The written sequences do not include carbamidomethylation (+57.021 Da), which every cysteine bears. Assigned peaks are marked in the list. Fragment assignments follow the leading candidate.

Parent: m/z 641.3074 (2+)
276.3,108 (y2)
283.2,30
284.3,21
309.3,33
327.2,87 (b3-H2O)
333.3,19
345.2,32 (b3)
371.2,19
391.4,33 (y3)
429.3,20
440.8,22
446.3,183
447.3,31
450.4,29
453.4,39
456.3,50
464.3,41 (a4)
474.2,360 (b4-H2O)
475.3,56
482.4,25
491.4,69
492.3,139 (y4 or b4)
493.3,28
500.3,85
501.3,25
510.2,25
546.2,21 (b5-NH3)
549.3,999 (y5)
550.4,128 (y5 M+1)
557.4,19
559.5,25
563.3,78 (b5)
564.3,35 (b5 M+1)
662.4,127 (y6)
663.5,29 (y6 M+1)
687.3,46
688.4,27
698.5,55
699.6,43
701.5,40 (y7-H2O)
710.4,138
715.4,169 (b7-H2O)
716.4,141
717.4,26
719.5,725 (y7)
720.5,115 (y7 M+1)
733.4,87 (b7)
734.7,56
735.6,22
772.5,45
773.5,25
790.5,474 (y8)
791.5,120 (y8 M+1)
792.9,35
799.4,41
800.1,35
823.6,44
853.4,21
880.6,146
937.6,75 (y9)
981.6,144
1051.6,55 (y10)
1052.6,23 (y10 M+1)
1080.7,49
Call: ETNFAGIGTDTR
Certainty: secure
Mods: none
Formula: C53H84N16O21
Theoretical neutral mass: 1280.5997 Da
Bonds covered: 8 of 11
Taxon: Bdellovibrio bacteriovorus

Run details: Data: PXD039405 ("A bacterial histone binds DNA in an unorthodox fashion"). The sample: organism: Bdellovibrio bacteriovorus; material: cells; extract: sucrose gradient top fraction (soluble cytosolic proteins); method: LTQ Orbitrap Velos, CID, 120 min stepped gradient. Digest: trypsin. Dissociation method: CID. Fragment masses are of low resolution, good to about 0.5 m/z.